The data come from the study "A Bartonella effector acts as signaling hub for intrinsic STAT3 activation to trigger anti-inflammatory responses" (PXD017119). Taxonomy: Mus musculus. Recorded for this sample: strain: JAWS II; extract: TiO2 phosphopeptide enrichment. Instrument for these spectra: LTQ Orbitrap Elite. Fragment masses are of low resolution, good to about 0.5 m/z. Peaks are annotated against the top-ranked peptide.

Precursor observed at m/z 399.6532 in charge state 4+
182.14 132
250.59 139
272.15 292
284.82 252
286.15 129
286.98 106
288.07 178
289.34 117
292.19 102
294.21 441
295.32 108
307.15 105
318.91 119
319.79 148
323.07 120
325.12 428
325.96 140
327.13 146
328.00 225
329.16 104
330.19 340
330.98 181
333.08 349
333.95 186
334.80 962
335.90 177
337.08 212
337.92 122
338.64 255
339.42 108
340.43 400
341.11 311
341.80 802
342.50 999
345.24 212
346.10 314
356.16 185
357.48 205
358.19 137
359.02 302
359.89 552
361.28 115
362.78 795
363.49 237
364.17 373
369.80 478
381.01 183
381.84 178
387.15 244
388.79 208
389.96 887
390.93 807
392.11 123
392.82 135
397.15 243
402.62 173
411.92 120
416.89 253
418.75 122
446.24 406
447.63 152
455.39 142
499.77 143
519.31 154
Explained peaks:
294.21 → b2
446.24 → b7-H3PO4++
499.77 → y8++
Candidate sequences:
#1 RHS[Phospho]HSHS[Phospho]PM[Oxidation]STR 30%
#2 RHSHS[Phospho]HS[Phospho]PM[Oxidation]STR 25%
#3 RHS[Phospho]HSHSPM[Oxidation]ST[Phospho]R 25%
#4 RHSHS[Phospho]HSPM[Oxidation]ST[Phospho]R 5%
#5 anything else 15%
Positional isomers that this scan does not fully resolve.
Species: Mus musculus | Precursor neutral mass: 1594.584 Da